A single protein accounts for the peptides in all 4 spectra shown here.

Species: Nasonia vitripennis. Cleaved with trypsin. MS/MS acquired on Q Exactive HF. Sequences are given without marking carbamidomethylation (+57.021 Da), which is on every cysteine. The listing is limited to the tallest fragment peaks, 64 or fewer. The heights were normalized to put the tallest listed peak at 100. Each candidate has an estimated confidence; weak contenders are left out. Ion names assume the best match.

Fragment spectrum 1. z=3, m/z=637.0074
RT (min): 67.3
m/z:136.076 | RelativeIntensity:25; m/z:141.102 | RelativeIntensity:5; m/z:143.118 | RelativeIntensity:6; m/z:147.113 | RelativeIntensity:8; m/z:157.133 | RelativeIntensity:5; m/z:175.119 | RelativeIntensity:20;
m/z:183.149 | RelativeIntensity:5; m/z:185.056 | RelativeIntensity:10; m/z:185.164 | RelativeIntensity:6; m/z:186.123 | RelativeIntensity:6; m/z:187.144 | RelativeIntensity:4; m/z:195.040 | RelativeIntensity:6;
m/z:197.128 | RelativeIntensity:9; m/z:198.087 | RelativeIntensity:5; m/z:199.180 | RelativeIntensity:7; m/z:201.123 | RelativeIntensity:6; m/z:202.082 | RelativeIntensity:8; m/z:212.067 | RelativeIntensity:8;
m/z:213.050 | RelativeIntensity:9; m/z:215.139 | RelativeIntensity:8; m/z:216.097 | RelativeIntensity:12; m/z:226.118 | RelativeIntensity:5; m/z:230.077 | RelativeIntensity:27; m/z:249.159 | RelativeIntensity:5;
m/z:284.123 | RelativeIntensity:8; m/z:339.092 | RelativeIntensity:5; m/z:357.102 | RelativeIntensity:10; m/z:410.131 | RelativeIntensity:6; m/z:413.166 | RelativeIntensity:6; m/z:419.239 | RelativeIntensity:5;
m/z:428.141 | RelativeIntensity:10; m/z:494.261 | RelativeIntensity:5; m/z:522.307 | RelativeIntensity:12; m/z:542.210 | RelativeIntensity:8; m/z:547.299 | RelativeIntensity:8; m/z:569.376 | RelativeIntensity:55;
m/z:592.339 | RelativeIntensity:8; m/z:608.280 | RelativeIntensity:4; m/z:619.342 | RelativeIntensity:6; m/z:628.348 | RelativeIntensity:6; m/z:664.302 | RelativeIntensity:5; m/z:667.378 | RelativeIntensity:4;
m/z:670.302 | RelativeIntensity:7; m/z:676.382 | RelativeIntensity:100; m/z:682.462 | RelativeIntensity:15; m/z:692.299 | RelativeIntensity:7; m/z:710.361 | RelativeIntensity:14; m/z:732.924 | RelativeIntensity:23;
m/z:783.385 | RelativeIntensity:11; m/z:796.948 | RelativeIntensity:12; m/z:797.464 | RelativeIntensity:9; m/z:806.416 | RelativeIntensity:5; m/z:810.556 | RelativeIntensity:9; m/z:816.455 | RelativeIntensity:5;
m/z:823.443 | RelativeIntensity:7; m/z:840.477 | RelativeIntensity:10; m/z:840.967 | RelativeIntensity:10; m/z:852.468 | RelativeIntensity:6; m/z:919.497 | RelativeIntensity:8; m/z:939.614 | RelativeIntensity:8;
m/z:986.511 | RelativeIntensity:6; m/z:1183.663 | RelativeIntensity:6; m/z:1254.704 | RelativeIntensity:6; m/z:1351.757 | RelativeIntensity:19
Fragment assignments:
175.12,y1 +R
569.38,y5
682.46,y6 +I
810.56,y7 +K
1183.66,y10 +DEE
592.34,y10²⁺
1254.70,y11 +A
1351.76,y12 +P
676.38,y12²⁺
732.92,y13²⁺ +L
796.95,y15²⁺ +GA
840.48,y16²⁺ +S
230.08,b2 +DN
619.34,y11-NH3²⁺
667.38,y12-H2O²⁺
212.07,b2-H2O
213.05,b2-NH3
357.10,b4-NH3
428.14,b5-NH3
202.08,a2
198.09,internal SGA-H2O
216.10,internal SGA
284.12,internal PAD
413.17,internal PADE
542.21,internal PADEE
670.30,internal PADEEK
Best hit: DNSGALPADEEKIPALLR (near certain)

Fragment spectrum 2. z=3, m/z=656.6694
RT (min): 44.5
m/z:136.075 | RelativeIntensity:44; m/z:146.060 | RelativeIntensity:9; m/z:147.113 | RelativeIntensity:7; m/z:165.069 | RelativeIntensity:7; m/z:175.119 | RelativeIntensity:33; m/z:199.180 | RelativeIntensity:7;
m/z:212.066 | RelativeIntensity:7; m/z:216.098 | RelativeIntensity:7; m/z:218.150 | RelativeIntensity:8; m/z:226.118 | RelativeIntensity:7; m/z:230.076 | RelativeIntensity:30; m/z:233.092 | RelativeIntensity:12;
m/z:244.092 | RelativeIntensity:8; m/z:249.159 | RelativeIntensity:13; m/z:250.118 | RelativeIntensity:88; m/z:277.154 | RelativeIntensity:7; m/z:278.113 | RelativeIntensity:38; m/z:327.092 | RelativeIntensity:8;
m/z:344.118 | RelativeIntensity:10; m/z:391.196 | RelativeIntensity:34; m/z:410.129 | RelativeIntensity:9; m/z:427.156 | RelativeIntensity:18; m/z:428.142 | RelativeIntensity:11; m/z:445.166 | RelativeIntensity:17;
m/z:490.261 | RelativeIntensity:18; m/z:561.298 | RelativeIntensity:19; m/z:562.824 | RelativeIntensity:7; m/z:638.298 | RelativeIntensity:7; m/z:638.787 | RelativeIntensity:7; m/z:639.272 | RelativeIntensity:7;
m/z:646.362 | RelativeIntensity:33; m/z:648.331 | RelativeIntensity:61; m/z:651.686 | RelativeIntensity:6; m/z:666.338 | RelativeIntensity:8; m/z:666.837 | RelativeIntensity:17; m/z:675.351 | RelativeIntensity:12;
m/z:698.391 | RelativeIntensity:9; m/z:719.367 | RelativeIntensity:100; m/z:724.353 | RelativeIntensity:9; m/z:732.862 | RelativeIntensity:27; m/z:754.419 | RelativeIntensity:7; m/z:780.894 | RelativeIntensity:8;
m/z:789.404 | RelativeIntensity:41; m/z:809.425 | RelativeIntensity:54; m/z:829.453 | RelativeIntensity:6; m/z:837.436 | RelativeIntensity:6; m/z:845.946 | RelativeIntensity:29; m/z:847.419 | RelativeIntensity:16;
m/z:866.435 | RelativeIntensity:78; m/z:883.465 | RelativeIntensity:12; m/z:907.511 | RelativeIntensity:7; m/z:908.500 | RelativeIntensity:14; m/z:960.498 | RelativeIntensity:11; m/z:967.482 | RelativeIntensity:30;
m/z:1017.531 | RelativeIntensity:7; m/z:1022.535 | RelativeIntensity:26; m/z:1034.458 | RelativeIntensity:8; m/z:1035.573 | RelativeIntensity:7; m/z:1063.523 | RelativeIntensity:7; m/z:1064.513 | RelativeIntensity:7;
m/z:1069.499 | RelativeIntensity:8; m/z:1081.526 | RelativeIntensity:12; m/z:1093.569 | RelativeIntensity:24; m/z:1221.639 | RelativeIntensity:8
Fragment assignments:
175.12,y1 +R
646.36,y6
809.43,y7 +Y
908.50,y8 +V
1022.54,y9 +N
1093.57,y10 +A
1221.64,y11 +Q
675.35,y12²⁺ +Q
732.86,y13²⁺ +D
789.40,y14²⁺ +L
845.95,y15²⁺ +I
278.11,b2 +NY
391.20,b3 +I
666.34,y12-H2O²⁺
666.84,y12-NH3²⁺
724.35,y13-NH3²⁺
780.89,y14-NH3²⁺
837.44,y15-NH3²⁺
250.12,a2
216.10,internal GSA
244.09,internal DQ
249.16,internal YI-CO
277.15,internal YI
136.08,imm. Y
Best hit: NYILDQQANVYGSAQKR (near certain)
Probably mixed in: DNNTFASASLDR, 2+, precursor 655.80. Ions: b2 230.08, b3 344.12, b4 445.17, y4 490.26, y5 561.30, y6 648.33, y7 719.37, y8 866.44, y9 967.48, y10 1081.53

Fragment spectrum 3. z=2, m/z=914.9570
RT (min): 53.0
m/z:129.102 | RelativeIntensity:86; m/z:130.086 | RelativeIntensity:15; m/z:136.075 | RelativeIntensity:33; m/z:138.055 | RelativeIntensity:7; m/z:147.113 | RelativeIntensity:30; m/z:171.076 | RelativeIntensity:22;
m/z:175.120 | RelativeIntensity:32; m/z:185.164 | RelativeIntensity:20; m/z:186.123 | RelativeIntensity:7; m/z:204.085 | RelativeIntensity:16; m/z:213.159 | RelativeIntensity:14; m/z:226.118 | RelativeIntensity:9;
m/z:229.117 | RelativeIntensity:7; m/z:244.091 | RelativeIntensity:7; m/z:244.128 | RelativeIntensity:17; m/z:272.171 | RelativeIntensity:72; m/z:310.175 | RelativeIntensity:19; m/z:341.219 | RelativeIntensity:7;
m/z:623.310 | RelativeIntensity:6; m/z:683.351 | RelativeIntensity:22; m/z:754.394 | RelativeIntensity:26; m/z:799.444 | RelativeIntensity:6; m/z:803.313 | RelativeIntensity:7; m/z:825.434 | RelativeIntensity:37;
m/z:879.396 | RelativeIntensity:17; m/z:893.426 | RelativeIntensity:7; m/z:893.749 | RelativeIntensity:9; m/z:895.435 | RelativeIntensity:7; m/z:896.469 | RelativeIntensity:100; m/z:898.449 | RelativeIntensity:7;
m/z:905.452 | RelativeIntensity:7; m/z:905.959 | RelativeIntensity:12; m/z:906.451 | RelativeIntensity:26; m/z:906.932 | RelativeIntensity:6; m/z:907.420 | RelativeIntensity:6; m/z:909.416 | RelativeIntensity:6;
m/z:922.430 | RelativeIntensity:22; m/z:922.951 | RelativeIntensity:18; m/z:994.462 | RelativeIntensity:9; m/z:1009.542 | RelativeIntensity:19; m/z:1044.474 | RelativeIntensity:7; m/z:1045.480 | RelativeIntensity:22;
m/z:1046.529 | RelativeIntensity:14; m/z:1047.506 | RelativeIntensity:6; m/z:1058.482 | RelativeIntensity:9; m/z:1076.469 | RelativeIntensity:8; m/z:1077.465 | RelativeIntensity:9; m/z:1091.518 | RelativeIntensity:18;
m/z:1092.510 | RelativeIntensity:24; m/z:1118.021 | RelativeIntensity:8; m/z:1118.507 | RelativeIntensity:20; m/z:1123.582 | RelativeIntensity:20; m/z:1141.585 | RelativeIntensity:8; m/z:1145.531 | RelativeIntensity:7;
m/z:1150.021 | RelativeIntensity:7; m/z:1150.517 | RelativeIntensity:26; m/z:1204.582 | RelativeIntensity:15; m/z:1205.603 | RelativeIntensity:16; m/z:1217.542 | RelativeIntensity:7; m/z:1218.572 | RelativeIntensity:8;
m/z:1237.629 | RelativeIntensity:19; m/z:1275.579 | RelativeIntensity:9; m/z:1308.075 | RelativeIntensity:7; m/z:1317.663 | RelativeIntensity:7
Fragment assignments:
175.12,y1 +R
683.35,y6
754.39,y7 +A
825.43,y8 +A
896.47,y9 +A
1009.54,y10 +I
1123.58,y11 +N
1237.63,y12 +N
229.12,b2 +ID
803.31,b7-NH3
1058.48,b10-NH3
905.96,parent-H2O²⁺
906.45,parent-NH3²⁺
Best hit: IDSEFNNIAAAAQTAHR (very likely)

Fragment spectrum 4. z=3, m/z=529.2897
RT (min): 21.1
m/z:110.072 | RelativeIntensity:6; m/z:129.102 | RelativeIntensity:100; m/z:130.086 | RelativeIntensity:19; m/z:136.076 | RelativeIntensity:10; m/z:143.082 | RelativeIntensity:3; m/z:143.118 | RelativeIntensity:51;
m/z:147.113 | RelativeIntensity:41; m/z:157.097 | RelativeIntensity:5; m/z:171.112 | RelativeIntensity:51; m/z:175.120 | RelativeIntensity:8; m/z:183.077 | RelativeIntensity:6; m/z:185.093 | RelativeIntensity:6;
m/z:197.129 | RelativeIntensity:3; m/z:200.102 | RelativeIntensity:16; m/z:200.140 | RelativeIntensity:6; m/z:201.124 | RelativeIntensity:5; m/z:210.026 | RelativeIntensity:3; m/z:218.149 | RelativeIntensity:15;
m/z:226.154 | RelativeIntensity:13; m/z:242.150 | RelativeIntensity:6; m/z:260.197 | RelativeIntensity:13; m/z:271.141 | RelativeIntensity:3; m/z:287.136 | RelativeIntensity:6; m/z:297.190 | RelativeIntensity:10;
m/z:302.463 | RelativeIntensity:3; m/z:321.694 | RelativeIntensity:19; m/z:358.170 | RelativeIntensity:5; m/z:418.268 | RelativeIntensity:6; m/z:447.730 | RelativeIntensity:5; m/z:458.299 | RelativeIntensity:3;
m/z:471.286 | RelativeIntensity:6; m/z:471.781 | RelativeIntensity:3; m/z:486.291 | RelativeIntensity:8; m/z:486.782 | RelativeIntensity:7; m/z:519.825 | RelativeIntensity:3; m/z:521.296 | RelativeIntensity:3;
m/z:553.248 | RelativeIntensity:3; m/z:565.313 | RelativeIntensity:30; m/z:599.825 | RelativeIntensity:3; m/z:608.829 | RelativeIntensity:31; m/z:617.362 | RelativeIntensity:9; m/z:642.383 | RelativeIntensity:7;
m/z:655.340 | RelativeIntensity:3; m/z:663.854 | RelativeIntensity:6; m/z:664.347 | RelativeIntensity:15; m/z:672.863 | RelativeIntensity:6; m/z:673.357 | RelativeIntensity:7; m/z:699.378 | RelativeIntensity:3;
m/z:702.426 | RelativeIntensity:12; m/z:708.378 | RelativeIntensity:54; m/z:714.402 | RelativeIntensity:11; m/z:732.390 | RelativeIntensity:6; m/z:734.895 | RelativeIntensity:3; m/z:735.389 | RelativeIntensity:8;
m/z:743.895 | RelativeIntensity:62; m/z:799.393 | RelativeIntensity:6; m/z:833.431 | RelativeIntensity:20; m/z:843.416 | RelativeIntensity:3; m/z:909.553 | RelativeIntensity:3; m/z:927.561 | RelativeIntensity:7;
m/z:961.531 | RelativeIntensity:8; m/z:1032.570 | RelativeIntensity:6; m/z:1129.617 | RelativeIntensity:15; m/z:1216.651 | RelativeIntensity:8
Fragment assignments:
147.11,y1 +K
218.15,y2 +A
418.27,y4 +SL
617.36,y6 +AQ
732.39,y7 +D
833.43,y8 +T
961.53,y9 +K
1032.57,y10 +A
1129.62,y11 +P
565.31,y11²⁺
1216.65,y12 +S
608.83,y12²⁺
672.86,y13²⁺ +Q
708.38,y14²⁺ +A
743.90,y15²⁺ +A
171.11,b2 +VA
242.15,b3 +A
129.10,y1-H2O
130.09,y1-NH3
200.14,y2-H2O
201.12,y2-NH3
599.83,y12-H2O²⁺
663.85,y13-H2O²⁺
664.35,y13-NH3²⁺
699.38,y14-H2O²⁺
734.90,y15-H2O²⁺
735.39,y15-NH3²⁺
143.12,a2
143.08,internal AA
157.10,internal SP-CO
185.09,internal SP
200.10,internal AQ
271.14,internal AAQ
287.14,internal AQS
297.19,internal PAK
358.17,internal AAQS
Best hit: VAAQSPAKTDAQSLAK (near certain)

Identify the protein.
Uncharacterized protein (A0A7M7LJU2).

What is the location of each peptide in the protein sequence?
VAAQSPAKTDAQSLAK (343-358), IDSEFNNIAAAAQTAHR (535-551), DNSGALPADEEKIPALLR (552-569), NYILDQQANVYGSAQKR (787-803).

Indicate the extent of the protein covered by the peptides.
The protein has 1183 residues and they cover 68 of them (6%).